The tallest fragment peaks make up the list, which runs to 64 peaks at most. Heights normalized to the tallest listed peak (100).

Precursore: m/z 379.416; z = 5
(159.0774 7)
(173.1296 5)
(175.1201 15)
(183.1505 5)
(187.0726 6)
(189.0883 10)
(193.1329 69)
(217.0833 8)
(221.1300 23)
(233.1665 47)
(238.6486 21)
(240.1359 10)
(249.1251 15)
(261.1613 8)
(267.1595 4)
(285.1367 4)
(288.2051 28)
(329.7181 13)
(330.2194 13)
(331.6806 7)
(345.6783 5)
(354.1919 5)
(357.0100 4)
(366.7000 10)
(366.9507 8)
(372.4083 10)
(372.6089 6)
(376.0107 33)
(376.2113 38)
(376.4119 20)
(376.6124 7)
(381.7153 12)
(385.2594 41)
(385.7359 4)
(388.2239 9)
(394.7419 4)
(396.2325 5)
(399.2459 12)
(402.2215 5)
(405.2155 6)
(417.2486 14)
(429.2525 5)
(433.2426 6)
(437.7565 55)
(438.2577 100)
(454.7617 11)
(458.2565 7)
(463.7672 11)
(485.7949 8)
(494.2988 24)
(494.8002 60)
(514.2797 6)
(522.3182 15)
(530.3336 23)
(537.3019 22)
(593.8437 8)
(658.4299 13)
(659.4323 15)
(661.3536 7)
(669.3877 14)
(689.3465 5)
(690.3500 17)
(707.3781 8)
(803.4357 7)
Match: KKTYGEIFEKFHPIR
Reliability: secure, 99%
PTMs: none
Molecular formula: C90H137N23O22
Calculated monoisotopic mass: 1892.0309 Da
Explained intensity: 41%
Protein match: NADH dehydrogenase [ubiquinone] 1 subunit C2 (NDUFC2, O95298)
Protein positions: 105-119
Species: Homo sapiens
Observed mass: 1892.044 Da
Order not shown by the fragments: K1-Y4, G5-E6
Peak labels: y1+ 175.1201; y3++ 193.1329; b4++ 261.1613; y2+ 288.2051; b6-NH3++ 345.6783; b6++ 354.1919; prec-NH3^5 376.0107; prec-NH3^5 isotope 376.2113; prec-NH3^5 2nd isotope 376.4119; prec-NH3^5 3rd isotope 376.6124; y3+ 385.2594; y9+++ 396.2325; y6++ 399.2459; b7-NH3++ 402.2215; FEK internal 405.2155; y7-H2O++ 454.7617; y11+++ 458.2565; y7++ 463.7672; y4+ 522.3182; y8++ 537.3019; y9++ 593.8437; y5+ 669.3877; b6-NH3+ 690.3500; b6+ 707.3781; b13++ 803.4357

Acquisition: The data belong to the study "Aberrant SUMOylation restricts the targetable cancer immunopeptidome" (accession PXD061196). Organism of origin: Homo sapiens. The study asks how aberrant SUMOylation shapes the HLA class-I immunopeptidome of lymphoma and other cancer cells. A panel of lymphoma cell lines was profiled by HLA-I ligandomics, and selected lines were treated with the SUMOylation inhibitor subasumstat (TAK-981), IFN-gamma or both. This deposit holds a single HLA class-I ligand run from one untreated panel cell line. Sample details: strain: Karpas-1106P; material: cells (cell line); health: primary mediastinal large B-cell lymphoma; extract: HLA class-I bound peptides (W6/32 immunopurification). No protease digestion was performed before the peptides were measured. Instrument: Q Exactive, HCD.